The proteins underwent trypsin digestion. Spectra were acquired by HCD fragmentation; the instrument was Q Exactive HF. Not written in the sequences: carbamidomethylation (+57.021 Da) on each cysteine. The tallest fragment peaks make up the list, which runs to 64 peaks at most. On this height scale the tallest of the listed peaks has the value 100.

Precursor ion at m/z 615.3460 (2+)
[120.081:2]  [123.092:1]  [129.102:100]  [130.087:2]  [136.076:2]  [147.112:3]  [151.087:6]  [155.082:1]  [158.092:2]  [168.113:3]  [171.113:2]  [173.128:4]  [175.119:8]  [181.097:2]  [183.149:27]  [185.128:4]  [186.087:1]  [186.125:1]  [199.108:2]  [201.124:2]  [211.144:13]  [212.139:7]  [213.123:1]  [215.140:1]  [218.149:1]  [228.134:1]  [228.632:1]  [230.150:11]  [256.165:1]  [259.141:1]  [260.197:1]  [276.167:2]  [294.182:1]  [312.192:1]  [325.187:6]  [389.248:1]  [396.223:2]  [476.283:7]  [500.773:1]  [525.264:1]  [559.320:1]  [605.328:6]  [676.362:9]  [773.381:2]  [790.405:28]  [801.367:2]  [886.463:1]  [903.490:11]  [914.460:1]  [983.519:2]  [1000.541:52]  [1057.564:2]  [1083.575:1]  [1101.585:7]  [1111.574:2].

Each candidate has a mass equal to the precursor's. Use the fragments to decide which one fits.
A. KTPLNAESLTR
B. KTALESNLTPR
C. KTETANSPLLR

Select A (KTPLNAESLTR).

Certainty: 99%
Matched peaks: {"158.092": "y1-NH3", "171.113": "TP-CO internal", "173.128": "SL-CO internal", "175.119": "y1", "181.097": "TP-H2O internal", "183.149": "PL-CO internal", "186.087": "NA internal", "199.108": "TP internal", "201.124": "SL internal", "211.144": "PL internal", "212.139": "b2-H2O", "213.123": "b2-NH3", "215.140": "LT internal", "228.134": "LN internal", "230.150": "b2", "259.141": "y2-NH3", "276.167": "y2", "294.182": "TPL-H2O internal", "312.192": "TPL internal", "325.187": "PLN internal", "389.248": "y3", "396.223": "PLNA internal", "476.283": "y4", "500.773": "y9(2+)", "525.264": "PLNAE internal", "605.328": "y5", "676.362": "y6", "773.381": "y7-NH3", "790.405": "y7", "886.463": "y8-NH3", "903.490": "y8", "983.519": "y9-NH3", "1000.541": "y9", "1083.575": "y10-H2O", "1101.585": "y10"}